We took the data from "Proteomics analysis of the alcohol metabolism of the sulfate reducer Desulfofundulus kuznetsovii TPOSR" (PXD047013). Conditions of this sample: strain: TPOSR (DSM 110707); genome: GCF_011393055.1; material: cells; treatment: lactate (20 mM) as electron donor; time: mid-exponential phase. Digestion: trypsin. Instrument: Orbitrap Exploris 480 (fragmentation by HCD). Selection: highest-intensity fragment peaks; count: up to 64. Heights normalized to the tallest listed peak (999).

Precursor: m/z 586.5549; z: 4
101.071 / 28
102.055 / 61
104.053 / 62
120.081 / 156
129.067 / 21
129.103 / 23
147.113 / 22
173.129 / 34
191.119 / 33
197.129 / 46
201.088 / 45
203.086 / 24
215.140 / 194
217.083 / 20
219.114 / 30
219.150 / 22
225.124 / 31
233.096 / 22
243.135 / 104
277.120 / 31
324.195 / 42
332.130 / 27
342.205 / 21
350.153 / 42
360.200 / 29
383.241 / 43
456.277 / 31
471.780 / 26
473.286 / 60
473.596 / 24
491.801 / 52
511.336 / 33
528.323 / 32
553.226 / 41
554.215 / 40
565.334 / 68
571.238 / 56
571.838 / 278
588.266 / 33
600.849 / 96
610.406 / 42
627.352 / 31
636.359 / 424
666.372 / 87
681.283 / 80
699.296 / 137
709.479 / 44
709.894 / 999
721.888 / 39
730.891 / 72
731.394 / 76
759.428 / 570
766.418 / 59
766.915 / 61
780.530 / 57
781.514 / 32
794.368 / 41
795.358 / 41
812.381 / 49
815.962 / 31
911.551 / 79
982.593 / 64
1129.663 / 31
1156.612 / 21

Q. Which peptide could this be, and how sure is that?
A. {"QPSEEQLAEMAFAMAVVKHVK": "very strong, 99%"}

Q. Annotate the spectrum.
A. {"imm(F)": 120.081, "b6": 699.296, "y11²⁺": 600.849, "y12²⁺": 666.372, "b6-H2O": 681.283, "y8": 911.551, "y13²⁺ 13C": 731.394, "y13²⁺": 730.891, "y10²⁺": 565.334, "y9": 982.593, "imm(M)": 104.053, "y14²⁺ 13C": 766.915, "imm(E)": 102.055, "y14²⁺": 766.418, "b5": 571.238, "y9²⁺": 491.801, "b7": 812.381, "y6": 709.479, "y3": 383.241, "int. MAF": 350.153, "y5": 610.406, "b5-H2O": 553.226, "b7-H2O": 794.368, "b7-NH3": 795.358, "b5-NH3": 554.215, "y13-H2O²⁺": 721.888, "y4": 511.336, "y8²⁺": 456.277, "y10": 1129.663, "a1": 101.071, "int. AEM": 332.130, "y1-H2O": 129.103, "y1": 147.113}

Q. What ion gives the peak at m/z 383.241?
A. The peak at m/z 383.241 belongs to y3, i.e. the last 3 residues (HVK), charge 1+.

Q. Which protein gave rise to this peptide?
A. Bifunctional purine biosynthesis protein PurH (purH, A0A1M6IV41, Desulfofundulus thermosubterraneus), residues 392 to 412.